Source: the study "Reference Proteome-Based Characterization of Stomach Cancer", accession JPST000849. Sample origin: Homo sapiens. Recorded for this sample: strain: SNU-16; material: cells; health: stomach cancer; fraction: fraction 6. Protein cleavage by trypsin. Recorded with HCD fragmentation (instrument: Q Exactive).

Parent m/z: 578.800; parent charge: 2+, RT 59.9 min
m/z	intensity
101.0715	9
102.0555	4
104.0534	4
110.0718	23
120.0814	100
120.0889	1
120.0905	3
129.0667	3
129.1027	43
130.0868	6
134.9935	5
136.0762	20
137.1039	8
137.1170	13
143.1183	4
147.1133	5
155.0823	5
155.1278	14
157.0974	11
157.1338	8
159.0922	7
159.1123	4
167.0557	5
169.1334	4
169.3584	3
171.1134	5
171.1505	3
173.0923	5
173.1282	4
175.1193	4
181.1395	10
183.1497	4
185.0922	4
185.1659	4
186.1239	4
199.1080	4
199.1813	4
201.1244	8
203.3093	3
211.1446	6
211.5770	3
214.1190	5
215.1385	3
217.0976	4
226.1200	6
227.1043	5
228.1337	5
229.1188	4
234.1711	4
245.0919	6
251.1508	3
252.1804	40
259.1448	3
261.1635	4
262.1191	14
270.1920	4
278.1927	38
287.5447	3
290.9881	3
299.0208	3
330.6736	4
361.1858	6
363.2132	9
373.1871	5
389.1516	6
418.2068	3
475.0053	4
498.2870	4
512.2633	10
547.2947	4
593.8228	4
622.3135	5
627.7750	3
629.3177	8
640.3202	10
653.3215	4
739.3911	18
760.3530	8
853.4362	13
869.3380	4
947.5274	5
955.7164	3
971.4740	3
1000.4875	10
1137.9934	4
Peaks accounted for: 155.1278 (y1 +K[Label:13C(6)15N(2)]), 252.1804 (y2 +P), 512.2633 (y4 +ME), 640.3202 (y5 +Q), 739.3911 (y6 +V), 853.4362 (y7 +N), 1000.4875 (y8 +F), 157.0974 (b2 +GV), 418.2068 (b4 +FN), 137.1170 (y1-H2O), 234.1711 (y2-H2O), 363.2132 (y3-H2O), 622.3135 (y5-H2O), 129.1027 (a2), 186.1239 (internal-NV-CO), 199.1080 (internal-EP-CO), 214.1190 (internal-NV), 227.1043 (internal-EP), 228.1337 (internal-VQ), 262.1191 (internal-FN), 361.1858 (internal-VFN), 389.1516 (internal-QME), 101.0715 (immonium Q), 102.0555 (immonium E), 104.0534 (immonium M), 120.0814 (immonium F)
Suggested sequence: GVFNVQMEPK[Label:13C(6)15N(2)] (very strong)
Molecular formula: C45[13C]6H81N11[15N]2O15S; Theoretical neutral mass: 1155.5838 Da; Intensity explained: 53%; Cleavages seen: 7 of 9; Protein match: Eukaryotic translation initiation factor 2 subunit 1 (EIF2S1, P05198); Position in protein: 267-276; Taxon: Homo sapiens